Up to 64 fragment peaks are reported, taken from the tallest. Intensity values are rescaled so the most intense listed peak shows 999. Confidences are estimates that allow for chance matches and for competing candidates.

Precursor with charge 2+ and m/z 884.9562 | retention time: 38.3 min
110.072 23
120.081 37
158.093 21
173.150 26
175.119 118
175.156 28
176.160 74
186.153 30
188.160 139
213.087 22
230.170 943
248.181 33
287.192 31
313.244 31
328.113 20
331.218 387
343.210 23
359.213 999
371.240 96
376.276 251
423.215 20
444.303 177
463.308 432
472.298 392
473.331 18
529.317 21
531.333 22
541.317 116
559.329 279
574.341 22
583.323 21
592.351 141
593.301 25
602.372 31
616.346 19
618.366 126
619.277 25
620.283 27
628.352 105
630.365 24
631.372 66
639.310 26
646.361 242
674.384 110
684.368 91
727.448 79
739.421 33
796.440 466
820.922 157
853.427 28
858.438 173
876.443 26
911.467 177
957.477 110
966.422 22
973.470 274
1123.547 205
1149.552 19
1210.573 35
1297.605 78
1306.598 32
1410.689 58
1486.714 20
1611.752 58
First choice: [TMT6plex]-EISSPDDGFESK[TMT6plex], confident
PTMs: a TMT 6/10/11-plex tag on the N-terminus and a TMT 6/10/11-plex tag on K12; Formula: C71[13C]8H123N15[15N]2O28; Error: +2.6 ppm; Cleavages seen: 10 of 11; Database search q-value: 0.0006; Source protein: N-acetylated-alpha-linked acidic dipeptidase 2 (Naalad2, Q9CZR2); Taxon: Mus musculus; Observed mass: 1767.898 Da; Order taken from the database: P5-D6
Assigned peaks:
110.072 23 ?
120.081 37 immonium F
158.093 21 ?
173.150 26 ?
175.119 118 ?
175.156 28 ?
176.160 74 ?
186.153 30 ?
188.160 139 ?
213.087 22 PD internal
230.170 943 intact tag
248.181 33 ?
287.192 31 ?
313.244 31 ?
328.113 20 PDD internal
331.218 387 a1
343.210 23 ?
359.213 999 b1
371.240 96 ?
376.276 251 y1
423.215 20 ?
444.303 177 a2
463.308 432 y2
472.298 392 b2
473.331 18 ?
529.317 21 ?
531.333 22 a3
541.317 116 b3-H2O
559.329 279 b3
574.341 22 y3-H2O
583.323 21 ?
592.351 141 y3
593.301 25 ?
602.372 31 ?
616.346 19 ?
618.366 126 a4
619.277 25 ?
620.283 27 ?
628.352 105 b4-H2O
630.365 24 ?
631.372 66 ?
639.310 26 ?
646.361 242 b4
674.384 110 ?
684.368 91 ?
727.448 79 ?
739.421 33 y4
796.440 466 y5
820.922 157 ?
853.427 28 ?
858.438 173 b6
876.443 26 precursor-NH3²⁺
911.467 177 y6
957.477 110 ?
966.422 22 ?
973.470 274 b7
1123.547 205 y8
1149.552 19 ?
1210.573 35 y9
1297.605 78 y10
1306.598 32 b10
1410.689 58 y11
1486.714 20 ?
1611.752 58 ?

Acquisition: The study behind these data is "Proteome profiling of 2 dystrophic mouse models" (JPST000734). The sample originates from Mus musculus. Proteins were digested with trypsin. Recorded with HCD fragmentation (instrument: Q Exactive).